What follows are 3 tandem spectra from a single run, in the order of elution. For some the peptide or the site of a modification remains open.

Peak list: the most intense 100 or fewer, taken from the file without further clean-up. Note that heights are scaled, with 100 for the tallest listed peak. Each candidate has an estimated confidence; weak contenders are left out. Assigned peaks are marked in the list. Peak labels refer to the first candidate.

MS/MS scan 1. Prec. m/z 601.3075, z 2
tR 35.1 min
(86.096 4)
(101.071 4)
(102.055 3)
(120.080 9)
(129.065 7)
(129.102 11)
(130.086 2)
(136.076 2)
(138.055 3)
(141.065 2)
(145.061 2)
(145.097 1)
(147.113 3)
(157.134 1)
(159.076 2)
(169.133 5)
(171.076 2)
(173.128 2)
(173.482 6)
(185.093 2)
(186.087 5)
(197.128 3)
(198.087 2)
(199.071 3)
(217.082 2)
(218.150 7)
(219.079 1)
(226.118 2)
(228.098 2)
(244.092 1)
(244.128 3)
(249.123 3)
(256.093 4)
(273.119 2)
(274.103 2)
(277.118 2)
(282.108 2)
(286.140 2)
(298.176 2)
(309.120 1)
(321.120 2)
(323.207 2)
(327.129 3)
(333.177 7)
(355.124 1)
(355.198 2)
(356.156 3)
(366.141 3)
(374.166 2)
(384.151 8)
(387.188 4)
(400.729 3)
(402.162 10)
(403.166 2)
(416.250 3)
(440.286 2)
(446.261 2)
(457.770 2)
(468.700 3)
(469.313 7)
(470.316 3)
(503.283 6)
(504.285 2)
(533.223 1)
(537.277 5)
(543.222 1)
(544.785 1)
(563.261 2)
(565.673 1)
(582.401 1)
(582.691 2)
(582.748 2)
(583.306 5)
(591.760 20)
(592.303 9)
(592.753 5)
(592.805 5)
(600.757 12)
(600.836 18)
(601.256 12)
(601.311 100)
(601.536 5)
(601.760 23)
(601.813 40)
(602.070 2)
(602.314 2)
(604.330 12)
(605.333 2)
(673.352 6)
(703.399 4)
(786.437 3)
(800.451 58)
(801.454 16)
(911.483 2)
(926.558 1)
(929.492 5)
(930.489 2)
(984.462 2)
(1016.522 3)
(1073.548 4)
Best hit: unassigned

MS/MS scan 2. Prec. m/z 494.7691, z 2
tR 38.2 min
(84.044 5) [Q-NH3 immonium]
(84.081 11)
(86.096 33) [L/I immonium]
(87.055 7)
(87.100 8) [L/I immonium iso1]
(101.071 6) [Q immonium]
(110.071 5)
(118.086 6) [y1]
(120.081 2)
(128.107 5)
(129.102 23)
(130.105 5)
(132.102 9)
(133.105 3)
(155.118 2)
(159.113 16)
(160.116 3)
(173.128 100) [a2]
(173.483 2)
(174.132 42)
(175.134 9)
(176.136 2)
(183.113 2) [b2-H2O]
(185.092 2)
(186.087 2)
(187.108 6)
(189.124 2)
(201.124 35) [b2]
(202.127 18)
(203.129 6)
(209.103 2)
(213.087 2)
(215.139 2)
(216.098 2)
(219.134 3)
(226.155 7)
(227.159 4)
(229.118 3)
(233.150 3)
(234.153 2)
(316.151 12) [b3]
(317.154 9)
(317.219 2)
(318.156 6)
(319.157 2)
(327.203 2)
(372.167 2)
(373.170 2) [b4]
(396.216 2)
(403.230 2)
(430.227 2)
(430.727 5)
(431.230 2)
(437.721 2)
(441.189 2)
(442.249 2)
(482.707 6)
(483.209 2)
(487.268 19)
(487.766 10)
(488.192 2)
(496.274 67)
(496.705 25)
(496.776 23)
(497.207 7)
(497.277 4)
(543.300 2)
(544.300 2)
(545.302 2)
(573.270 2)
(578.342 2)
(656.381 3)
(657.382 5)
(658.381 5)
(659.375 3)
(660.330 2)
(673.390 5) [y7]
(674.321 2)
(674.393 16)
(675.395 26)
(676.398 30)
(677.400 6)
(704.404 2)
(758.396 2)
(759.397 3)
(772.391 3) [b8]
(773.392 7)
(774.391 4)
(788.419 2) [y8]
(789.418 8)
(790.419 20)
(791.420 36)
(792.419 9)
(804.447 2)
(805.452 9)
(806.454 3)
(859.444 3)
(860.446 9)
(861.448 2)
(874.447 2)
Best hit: SLDGAQTVVV, probable
PTMs: none; Precursor mass error: -0.0 ppm; Protein: Mucin-5AC (MUC5AC, P98088); Location: 493-502

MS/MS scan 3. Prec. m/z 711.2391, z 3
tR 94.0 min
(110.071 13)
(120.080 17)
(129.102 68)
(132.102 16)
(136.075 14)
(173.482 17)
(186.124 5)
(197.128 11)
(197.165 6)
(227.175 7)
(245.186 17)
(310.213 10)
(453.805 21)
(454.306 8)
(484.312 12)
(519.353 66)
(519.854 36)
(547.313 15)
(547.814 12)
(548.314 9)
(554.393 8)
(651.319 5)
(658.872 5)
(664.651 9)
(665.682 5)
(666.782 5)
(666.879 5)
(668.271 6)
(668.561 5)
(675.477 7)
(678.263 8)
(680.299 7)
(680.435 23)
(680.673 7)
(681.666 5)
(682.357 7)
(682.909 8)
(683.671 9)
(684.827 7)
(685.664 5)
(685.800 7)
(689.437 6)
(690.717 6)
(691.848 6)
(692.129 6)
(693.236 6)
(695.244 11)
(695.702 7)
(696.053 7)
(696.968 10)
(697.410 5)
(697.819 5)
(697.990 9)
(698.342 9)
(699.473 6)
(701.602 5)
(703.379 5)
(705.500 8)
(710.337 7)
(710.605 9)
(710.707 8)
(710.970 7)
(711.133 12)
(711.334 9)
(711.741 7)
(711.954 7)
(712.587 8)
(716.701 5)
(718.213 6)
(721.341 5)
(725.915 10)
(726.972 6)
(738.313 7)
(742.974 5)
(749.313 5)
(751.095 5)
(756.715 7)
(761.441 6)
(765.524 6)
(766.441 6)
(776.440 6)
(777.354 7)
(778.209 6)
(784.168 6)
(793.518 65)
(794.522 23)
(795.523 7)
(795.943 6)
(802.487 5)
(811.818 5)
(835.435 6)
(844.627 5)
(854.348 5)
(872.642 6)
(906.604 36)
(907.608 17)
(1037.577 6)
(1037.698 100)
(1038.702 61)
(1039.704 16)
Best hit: no confident match

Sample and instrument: The biological source of the sample is Homo sapiens. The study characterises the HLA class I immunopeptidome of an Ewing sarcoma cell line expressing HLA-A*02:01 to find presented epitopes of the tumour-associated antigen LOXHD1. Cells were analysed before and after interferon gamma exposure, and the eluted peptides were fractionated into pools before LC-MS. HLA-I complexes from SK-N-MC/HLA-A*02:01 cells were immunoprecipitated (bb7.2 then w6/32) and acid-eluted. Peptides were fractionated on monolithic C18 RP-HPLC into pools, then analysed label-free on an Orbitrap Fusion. Experimental condition: run type: fraction series; strain: SK-N-MC expressing HLA-A*02:01; material: cells; health: Ewing sarcoma; treatment: interferon gamma; dose: 100 IU/mL; time: 24 h; extract: HLA class I peptides (bb7.2 immunoprecipitation); fraction: 3. Digestion enzyme: none used. Spectra were recorded on Orbitrap Fusion using HCD fragmentation.